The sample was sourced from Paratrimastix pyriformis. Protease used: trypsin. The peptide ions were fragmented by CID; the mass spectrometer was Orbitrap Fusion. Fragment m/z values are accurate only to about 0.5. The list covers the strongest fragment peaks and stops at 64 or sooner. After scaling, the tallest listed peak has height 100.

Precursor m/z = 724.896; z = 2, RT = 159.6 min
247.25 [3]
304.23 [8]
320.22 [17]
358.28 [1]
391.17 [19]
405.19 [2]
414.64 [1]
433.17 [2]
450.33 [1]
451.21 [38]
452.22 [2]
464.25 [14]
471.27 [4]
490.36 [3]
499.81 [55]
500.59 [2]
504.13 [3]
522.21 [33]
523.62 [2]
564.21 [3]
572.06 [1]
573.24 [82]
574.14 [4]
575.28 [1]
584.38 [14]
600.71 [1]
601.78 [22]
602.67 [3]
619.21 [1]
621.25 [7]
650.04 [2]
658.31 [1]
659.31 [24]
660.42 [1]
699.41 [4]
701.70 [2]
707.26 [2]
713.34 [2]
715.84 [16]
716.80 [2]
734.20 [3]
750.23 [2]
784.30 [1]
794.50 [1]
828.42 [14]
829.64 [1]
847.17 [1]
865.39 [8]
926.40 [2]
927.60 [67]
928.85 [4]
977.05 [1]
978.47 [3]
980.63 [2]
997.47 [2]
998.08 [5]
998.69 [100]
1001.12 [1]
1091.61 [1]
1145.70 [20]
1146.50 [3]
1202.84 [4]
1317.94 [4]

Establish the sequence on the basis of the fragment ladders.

The precursor is at m/z 724.896, its charge is 2+, and its neutral mass is 1447.777 Da.

We read the y series from the C-terminus, starting from water plus a proton (19.018):
y2 247.25: +228.23 = possibly D + L/I, or E + V, or M + P, or N + N (order not shown)
y3 304.23: +56.98 = G
y4 451.21: +146.98 = F
y5 522.21: +71.00 = A
y6 621.25: +99.04 = V
y8 865.39: +244.14 = possibly D + E, or F + P, or L/I + M, or M(+15.99) + P (order not shown)
y9 978.47: +113.08 = L/I
How far from the last y ion to MH+? 470.31 = possibly L/I + Q, after taking off the terminal +229.16 (order not shown)

Stepping through the b ions from the N-terminus, beginning from a proton (1.007):
b2 471.27: +470.26 = possibly L/I + Q, after taking off the terminal +229.16 (order not shown)
b3 584.38: +113.11 = L/I
b4 699.41: +115.03 = D
b5 828.42: +129.01 = E
b6 927.60: +99.18 = V
b7 998.69: +71.09 = A
b8 1145.70: +147.01 = F
b9 1202.84: +57.14 = G
Last b -> MH+ - H2O (whole peptide): 227.93 = possibly D + L/I, or E + V, or M + P, or N + N (order not shown)

These steps get as far as {470.26}LDEVAFG{228.23}, leaving the gaps open. L = Leu or Ile.

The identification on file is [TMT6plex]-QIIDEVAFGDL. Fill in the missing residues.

470.26 Da is [TMT6plex]-QI, whose residues add up to 470.306.
228.23 Da is DL, whose residues add up to 228.111.
Peptide mass: 1447.776 Da (calculated).

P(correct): 0.99
Fragment annotation: 247.25 y2, 304.23 y3, 433.17 y4-H2O, 451.21 y4, 452.22 y4 isotope, 471.27 b2, 504.13 y5-H2O, 522.21 y5, 584.38 b3, 621.25 y6, 699.41 b4, 715.84 prec-H2O++, 828.42 b5, 865.39 y8, 927.60 b6, 978.47 y9, 980.63 b7-H2O, 998.69 b7, 1145.70 b8, 1146.50 b8 isotope, 1202.84 b9